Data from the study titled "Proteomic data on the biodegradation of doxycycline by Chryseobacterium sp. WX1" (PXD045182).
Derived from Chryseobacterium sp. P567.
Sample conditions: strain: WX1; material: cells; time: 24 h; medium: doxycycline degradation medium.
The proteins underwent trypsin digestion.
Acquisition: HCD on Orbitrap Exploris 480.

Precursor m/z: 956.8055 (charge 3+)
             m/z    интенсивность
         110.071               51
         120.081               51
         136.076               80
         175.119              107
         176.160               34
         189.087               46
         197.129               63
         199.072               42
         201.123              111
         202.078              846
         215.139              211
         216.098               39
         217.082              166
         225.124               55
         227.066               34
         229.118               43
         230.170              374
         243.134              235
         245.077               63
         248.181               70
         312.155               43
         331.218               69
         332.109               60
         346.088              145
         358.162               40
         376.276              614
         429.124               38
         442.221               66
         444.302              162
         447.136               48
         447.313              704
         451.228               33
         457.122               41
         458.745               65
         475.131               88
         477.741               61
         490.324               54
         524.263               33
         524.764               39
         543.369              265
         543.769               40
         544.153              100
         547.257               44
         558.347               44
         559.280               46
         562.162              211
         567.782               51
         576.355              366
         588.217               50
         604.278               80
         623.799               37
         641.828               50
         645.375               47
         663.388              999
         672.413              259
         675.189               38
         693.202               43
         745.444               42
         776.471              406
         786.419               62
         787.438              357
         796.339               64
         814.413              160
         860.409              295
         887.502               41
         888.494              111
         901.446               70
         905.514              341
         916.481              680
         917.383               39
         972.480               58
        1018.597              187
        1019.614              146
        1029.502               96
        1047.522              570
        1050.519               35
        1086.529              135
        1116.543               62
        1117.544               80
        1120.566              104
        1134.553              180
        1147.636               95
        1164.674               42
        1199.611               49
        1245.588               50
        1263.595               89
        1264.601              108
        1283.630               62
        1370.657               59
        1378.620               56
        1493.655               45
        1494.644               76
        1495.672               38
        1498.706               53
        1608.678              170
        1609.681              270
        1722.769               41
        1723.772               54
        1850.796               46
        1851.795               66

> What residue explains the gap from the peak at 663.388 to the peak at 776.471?
Peak-to-peak difference 113.083; matches leucine or isoleucine (L/I), residue mass 113.084.

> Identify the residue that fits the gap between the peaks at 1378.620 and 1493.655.
A gap of 115.035 fits aspartate (D), residue mass 115.027.

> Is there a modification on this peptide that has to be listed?
Yes, the following: a TMT 6/10/11-plex tag on the N-terminus and a TMT 6/10/11-plex tag on K21.

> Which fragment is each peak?
int. SE-28 at 189.09, int. SE-18 at 199.07, int. IS at 201.12, int. LE-28 at 215.14, int. SE at 217.08, int. LE-18 at 225.12, int. ED-18 at 227.07, int. VE at 229.12, tag ion at 230.17, int. LE at 243.13, int. ED at 245.08, b1 at 331.22, int. SED at 332.11, int. DDD at 346.09, int. DLE at 358.16, y1 at 376.28, b2 at 444.30, int. SEDD at 447.14, y2 at 447.31, int. EDDD at 475.13, b3 at 543.37, y3-18 at 558.35, y3 at 576.36, y4-18 at 645.38, y4 at 663.39, b4 at 672.41, y5 at 776.47, b5 at 787.44, y6-18 at 887.50, y6-17 at 888.49, y6 at 905.51, b6 at 916.48, y7 at 1018.60, b7-18 at 1029.50, b7 at 1047.52, b8-18 at 1116.54, b8-18 iso1 at 1117.54, b8 at 1134.55, y8 at 1147.64, b9-18 at 1245.59, b9 at 1263.60, b9 iso1 at 1264.60, b10 at 1378.62, b11 at 1493.66, b12 at 1608.68, b12 iso1 at 1609.68, b14 at 1850.80, b14 iso1 at 1851.80

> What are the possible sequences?
[+229.1629]-TIVEDEMSEDDDLEIEISEAK[+229.1629]
Certainty: 99%

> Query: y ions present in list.
y1, y2, y3, y4, y5, y6, y7 and y8.

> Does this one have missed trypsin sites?
The peptide contains none.